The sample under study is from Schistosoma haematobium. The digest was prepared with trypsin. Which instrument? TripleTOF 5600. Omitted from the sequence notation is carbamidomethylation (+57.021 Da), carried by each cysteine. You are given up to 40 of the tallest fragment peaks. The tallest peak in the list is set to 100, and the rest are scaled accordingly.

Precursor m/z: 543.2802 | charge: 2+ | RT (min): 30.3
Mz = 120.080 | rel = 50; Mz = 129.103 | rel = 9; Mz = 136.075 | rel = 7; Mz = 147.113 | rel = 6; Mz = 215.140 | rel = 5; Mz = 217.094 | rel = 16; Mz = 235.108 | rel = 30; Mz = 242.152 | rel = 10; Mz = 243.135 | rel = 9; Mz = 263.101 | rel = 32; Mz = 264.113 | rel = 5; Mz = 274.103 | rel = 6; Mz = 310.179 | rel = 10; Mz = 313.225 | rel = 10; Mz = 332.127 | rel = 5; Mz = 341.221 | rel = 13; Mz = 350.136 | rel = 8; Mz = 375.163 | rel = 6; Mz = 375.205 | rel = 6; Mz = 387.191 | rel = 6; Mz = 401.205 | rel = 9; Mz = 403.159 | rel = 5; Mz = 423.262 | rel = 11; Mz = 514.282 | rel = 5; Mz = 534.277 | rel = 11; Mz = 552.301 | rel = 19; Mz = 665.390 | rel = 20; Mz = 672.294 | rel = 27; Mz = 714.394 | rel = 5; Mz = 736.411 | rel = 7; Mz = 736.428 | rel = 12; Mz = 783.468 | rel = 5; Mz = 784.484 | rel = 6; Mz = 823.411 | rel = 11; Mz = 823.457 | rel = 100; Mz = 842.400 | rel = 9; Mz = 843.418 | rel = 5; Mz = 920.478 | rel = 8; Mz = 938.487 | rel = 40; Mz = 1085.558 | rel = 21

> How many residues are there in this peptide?
Residues: 9.

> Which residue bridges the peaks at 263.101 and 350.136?
The two peaks differ by 87.035; this matches serine (S), residue mass 87.032.

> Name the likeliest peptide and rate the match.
{"FDSAIELYK": 0.99}

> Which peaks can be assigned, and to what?
| m/z | ion |
|---|---|
| 120.08 | imm(F) |
| 129.10 | y1-H2O |
| 136.08 | imm(Y) |
| 147.11 | y1 |
| 215.14 | int(IE-CO) |
| 235.11 | a2 |
| 243.14 | int(IE) |
| 263.10 | b2 |
| 274.10 | int(DSA) |
| 310.18 | y2 |
| 332.13 | b3-H2O |
| 350.14 | b3 |
| 387.19 | int(DSAI) |
| 401.21 | int(SAIE) |
| 403.16 | b4-H2O |
| 423.26 | y3 |
| 534.28 | prec-H2O++ |
| 552.30 | y4 |
| 665.39 | y5 |
| 736.43 | y6 |
| 823.46 | y7 |
| 920.48 | y8-H2O |
| 938.49 | y8 |
| 1085.56 | prec |

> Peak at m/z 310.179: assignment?
Ion y2 is the peak at m/z 310.179: the last 2 residues (YK), charge 1+.

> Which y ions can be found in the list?
y1, y2, y3, y4, y5, y6, y7 and y8.

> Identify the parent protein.
peptidylprolyl isomerase (FKBP5_1, A0A6A5DH51), residues 274 to 282 (shared; other genes: 1).